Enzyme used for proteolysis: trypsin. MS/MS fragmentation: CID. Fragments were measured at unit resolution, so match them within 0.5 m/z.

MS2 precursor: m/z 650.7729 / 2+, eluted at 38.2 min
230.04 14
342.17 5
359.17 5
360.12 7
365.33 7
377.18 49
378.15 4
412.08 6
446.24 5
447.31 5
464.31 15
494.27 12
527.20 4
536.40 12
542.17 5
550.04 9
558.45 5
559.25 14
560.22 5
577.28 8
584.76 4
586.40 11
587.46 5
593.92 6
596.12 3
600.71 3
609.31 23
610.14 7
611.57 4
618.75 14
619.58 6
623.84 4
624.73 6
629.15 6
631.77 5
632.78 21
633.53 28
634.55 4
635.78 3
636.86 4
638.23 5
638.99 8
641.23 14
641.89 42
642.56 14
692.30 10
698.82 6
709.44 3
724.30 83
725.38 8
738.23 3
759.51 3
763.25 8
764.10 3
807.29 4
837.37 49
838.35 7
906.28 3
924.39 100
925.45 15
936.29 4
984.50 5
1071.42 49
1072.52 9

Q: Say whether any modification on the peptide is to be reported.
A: Yes. Modification entry: oxidation on M9.

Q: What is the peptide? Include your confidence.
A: NDFSLDDEM[Oxidation]AK
Reliability: 99%

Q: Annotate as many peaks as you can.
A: [(230.04, "b2"), (359.17, "b3-H2O"), (360.12, "b3-NH3"), (365.33, "y3"), (377.18, "b3"), (378.15, "b3 M+1"), (446.24, "b4-H2O"), (464.31, "b4"), (494.27, "y4"), (536.40, "y9 2+"), (559.25, "b5-H2O"), (577.28, "b5"), (593.92, "y10 2+"), (609.31, "y5"), (610.14, "y5 M+1"), (641.89, "p-H2O 2+"), (642.56, "p-NH3 2+"), (692.30, "b6"), (724.30, "y6"), (725.38, "y6 M+1"), (807.29, "b7"), (837.37, "y7"), (838.35, "y7 M+1"), (924.39, "y8"), (925.45, "y8 M+1"), (936.29, "b8"), (1071.42, "y9"), (1072.52, "y9 M+1")]

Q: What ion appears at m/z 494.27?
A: The ion y4 accounts for m/z 494.27: the last 4 residues (EMAK), charge 1+.